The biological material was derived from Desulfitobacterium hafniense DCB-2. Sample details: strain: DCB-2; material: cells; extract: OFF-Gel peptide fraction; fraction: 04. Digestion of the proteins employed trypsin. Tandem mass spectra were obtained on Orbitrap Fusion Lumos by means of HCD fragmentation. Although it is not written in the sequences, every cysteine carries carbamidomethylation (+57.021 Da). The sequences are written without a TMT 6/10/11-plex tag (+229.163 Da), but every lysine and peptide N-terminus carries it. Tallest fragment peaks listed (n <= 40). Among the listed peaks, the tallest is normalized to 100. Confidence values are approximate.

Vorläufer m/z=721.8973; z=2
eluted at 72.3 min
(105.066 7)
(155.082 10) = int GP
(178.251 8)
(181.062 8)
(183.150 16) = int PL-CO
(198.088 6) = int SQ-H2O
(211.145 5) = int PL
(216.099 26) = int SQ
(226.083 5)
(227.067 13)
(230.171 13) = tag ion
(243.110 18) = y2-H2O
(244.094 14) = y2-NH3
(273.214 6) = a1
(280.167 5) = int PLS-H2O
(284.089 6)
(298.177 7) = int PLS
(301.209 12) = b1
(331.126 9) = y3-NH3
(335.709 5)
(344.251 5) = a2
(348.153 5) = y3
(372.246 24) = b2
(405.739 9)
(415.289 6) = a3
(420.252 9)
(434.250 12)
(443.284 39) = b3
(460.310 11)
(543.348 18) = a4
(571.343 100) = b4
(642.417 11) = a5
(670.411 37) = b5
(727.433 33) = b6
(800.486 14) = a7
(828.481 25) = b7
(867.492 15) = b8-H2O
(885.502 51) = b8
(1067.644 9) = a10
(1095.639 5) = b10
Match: AAAQVGTGPLSQN [0.99]
PTMs: only the fixed ones; Calculated monoisotopic mass: 1441.7728 Da; Backbone bonds with an ion: 9 of 12; From protein: Ribonuclease PH (rph, B8FVJ2); Neutral mass: 1441.780 Da